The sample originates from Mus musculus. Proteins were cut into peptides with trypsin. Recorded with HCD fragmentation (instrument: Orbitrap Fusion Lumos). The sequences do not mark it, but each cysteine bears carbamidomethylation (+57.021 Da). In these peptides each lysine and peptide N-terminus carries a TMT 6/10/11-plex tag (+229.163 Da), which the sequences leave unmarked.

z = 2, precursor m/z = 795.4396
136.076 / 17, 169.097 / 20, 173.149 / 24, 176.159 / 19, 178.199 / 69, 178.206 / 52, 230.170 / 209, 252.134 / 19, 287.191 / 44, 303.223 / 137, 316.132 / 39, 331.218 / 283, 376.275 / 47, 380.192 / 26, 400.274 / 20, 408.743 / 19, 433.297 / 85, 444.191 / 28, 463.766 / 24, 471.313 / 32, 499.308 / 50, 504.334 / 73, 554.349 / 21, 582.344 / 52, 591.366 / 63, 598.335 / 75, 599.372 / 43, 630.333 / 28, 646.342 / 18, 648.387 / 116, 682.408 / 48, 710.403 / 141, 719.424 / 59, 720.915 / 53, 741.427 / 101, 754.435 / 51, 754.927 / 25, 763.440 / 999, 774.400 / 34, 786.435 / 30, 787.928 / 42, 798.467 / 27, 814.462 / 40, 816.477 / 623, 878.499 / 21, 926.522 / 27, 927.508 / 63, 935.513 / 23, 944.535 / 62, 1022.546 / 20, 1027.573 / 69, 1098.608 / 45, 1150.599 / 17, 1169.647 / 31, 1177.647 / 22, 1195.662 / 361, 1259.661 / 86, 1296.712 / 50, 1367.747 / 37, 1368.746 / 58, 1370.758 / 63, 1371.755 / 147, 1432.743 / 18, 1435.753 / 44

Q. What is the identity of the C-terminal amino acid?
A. It is lysine (K).

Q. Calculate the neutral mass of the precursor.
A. Mass (neutral) 1588.865 Da, computed as (m/z − 1.00728) × 2.

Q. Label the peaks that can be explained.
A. 376.275 -> y1 | 433.297 -> y2 | 504.334 -> y3 | 591.366 -> y4 | 648.387 -> y5 | 719.424 -> y6 | 816.477 -> y7 | 408.743 -> y7^2+ | 944.535 -> y8 | 1259.661 -> y11 | 630.333 -> y11^2+ | 331.218 -> b1 | 499.308 -> b3 | 646.342 -> b4 | 774.400 -> b5 | 798.467 -> y7-H2O | 926.522 -> y8-H2O | 927.508 -> y8-NH3 | 463.766 -> y8-H2O^2+ | 1027.573 -> y9-CH4SO | 1098.608 -> y10-CH4SO | 1195.662 -> y11-CH4SO | 598.335 -> y11-CH4SO^2+ | 582.344 -> b4-CH4SO | 710.403 -> b5-CH4SO | 935.513 -> b8-CH4SO | 1022.546 -> b9-CH4SO | 1150.599 -> b11-CH4SO | 303.223 -> a1 | 400.274 -> a2 | 471.313 -> a3 | 763.440 -> precursor-CH4SO^2+ | 786.435 -> precursor-H2O^2+ | 316.132 -> internal PAM(+15.99) | 444.191 -> internal PAM(+15.99)Q | 230.170 -> cleaved tag

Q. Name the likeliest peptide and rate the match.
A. TPAM(+15.99)QPAGSAGK (99%)

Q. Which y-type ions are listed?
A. y1, y2, y3, y4, y5, y6, y7, y8 and y11.

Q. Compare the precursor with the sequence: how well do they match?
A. We calculate m/z 795.4397, so the error is -0.1 ppm.